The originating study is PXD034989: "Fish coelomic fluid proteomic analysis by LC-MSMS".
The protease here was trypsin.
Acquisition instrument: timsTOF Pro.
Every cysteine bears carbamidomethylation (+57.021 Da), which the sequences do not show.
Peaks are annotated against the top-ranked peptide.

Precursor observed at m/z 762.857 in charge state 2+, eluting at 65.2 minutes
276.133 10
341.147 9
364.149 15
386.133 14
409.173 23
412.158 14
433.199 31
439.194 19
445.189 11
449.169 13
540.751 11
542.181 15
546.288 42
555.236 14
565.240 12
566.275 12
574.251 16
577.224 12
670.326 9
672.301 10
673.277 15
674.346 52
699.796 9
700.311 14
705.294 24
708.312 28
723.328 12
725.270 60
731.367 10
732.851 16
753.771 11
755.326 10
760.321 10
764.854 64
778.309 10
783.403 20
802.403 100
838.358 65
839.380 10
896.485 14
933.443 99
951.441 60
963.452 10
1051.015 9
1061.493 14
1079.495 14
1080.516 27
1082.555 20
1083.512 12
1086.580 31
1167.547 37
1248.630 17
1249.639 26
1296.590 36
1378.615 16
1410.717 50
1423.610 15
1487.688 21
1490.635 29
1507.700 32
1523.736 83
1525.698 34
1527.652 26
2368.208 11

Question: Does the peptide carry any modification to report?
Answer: Nope.

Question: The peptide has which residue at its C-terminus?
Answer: Arginine, i.e. R.

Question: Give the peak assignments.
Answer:
m/z 364.149: internal-ESF
m/z 433.199: y3
m/z 445.189: b4
m/z 540.751: y8^2+
m/z 546.288: y4
m/z 574.251: b5-H2O
m/z 674.346: y5
m/z 705.294: b6-H2O
m/z 802.403: y6
m/z 933.443: y7
m/z 1080.516: y8
m/z 1167.547: y9
m/z 1296.590: y10
m/z 1378.615: y11-NH3

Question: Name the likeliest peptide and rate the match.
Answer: EVESFMQQLEER
Confidence: confident
Probable second peptide in the scan: NPETGELISSWYK, 2+, precursor 762.37. Ions: b3 341.147, y6 783.403, y7 896.485, y9 1082.555